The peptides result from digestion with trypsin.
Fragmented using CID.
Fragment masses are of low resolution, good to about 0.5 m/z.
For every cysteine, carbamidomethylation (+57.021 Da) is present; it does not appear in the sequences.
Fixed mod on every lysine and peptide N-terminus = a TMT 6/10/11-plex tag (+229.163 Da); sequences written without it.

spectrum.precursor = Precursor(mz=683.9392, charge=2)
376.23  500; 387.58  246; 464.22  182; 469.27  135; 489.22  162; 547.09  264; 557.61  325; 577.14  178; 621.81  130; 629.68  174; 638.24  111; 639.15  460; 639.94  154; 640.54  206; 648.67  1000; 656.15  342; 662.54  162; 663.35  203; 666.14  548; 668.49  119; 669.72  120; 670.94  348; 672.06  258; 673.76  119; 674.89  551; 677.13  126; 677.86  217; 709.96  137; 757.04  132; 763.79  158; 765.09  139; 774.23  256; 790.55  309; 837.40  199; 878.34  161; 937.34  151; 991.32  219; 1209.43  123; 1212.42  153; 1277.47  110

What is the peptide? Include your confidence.
#1 SFLSTLIK - highly likely

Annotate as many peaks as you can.
y1 at 376.23; b2 at 464.22; y2 at 489.22; b3 at 577.14; prec-18^2 at 674.89; y5 at 790.55; b6 at 878.34; b7 at 991.32

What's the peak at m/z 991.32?
At m/z 991.32 the ion is b7, which denotes the first 7 residues (SFLSTLI), charge 1+.